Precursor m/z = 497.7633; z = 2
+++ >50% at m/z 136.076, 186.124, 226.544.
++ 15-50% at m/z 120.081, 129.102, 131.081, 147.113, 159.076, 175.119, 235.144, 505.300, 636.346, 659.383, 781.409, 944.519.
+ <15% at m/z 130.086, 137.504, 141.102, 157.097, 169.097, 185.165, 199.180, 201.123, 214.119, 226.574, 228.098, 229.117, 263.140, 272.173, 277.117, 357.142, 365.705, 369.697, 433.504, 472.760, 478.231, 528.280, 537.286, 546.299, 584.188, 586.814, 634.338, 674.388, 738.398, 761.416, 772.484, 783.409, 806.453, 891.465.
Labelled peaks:
147.113	y1 +K
505.300	y5
634.338	y6 +E
781.409	y7 +F
214.119	b2 +NV
129.102	y1-H2O
130.086	y1-NH3
201.123	y4-NH3^2
186.124	a2
120.081	immonium F
Putative IDs:
#1 NVFESGTLK (98%)
Modifications: none
Elemental formula: C44H71N11O15
Monoisotopic mass: 993.5131 Da
Explained intensity: 30%
Residues the ladder does not order: N1-V2, S5-L8

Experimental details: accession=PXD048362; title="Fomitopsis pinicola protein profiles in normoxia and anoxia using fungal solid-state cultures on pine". Taxonomy: Fomitopsis pinicola. Digestion: trypsin. Mass spectrometer used: Orbitrap Exploris 480.